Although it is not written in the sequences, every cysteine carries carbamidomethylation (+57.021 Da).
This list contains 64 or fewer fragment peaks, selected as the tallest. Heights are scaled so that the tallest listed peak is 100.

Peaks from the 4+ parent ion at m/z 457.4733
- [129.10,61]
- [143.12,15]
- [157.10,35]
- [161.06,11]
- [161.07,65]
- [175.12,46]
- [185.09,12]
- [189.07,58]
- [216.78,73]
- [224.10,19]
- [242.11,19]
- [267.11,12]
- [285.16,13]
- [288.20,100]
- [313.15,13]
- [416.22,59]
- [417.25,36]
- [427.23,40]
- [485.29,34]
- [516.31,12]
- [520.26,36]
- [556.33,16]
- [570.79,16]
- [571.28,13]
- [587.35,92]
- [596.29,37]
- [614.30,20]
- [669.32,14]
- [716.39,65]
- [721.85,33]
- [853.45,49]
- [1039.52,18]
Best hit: GMVPSGASTGEHEAVELR
Confidence: 0.99
PTMs: none
Precursor error: +0.7 ppm
Intensity explained: 72%
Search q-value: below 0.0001
From protein: Enolase (eno, Q8DTS9)
Residues: 35-52
Stretches of unproven order: G1-M2, V3-P4, S5-A7, G10-E11
Marked peaks: 157.10 int. PS-28, 161.07 a2, 175.12 y1, 185.09 int. PS, 189.07 b2, 224.10 int. PSG-18, 242.11 int. PSG, 267.11 int. EH, 285.16 y7(3+), 288.20 y2, 313.15 int. PSGA, 417.25 y3, 427.23 y7(2+), 516.31 y4, 520.26 y9(2+), 570.79 y10(2+), 587.35 y5, 614.30 y11(2+), 669.32 y13-18(2+), 716.39 y6, 721.85 y14(2+), 853.45 y7, 1039.52 y9

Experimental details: The specimen is from Streptococcus mutans serotype C. Recorded for this sample: material: cytoplasmic membrane; medium: Terleckyj defined medium; genotype: srtA deletion. The protein sample was treated with trypsin for digestion. Acquisition instrument: Q Exactive HF.